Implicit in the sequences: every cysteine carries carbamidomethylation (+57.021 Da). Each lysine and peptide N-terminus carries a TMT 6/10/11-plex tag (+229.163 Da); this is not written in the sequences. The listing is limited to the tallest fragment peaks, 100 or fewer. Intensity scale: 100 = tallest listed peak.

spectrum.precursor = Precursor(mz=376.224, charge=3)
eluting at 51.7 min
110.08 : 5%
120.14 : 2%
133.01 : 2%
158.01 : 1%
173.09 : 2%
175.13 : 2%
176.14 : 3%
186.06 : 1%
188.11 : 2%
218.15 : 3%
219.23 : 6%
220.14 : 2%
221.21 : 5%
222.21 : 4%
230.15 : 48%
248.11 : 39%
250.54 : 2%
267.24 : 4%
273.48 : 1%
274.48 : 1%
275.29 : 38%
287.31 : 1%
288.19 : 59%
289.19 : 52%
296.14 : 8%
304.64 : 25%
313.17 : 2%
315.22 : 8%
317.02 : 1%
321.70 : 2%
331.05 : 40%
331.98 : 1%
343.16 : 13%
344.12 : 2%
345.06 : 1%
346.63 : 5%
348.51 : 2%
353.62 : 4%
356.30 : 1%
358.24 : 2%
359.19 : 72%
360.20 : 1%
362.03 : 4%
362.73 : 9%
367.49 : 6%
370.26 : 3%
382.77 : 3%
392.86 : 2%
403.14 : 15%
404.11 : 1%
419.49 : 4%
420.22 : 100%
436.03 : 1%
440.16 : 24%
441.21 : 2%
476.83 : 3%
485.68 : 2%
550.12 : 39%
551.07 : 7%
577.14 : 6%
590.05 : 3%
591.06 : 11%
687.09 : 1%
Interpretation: LPHFDLR (99%)
Formula: C50[13C]4H84N13[15N]O12; Calculated monoisotopic mass: 1125.6498 Da; Intensity explained: 53%; Bonds covered: 6 of 6; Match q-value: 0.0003; Observed mass: 1125.650 Da; Residues whose order the peaks leave open: none
Assigned peaks:
420.22 → b5²⁺
288.19 → y2
230.15 → y5³⁺
550.12 → y4
275.29 → y4²⁺
440.16 → b2
403.14 → y3
343.16 → b1
362.73 → b4²⁺
315.22 → a1
551.07 → y4 M+1
577.14 → b3
110.08 → imm. H
476.83 → b6²⁺
441.21 → b2 M+1
175.13 → y1
120.14 → imm. F
404.11 → y3 M+1

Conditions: The sample originates from Mus musculus. The protein sample was treated with trypsin for digestion. The fragments were produced by CID. Low-resolution MS/MS; allow 0.5 m/z on fragment masses.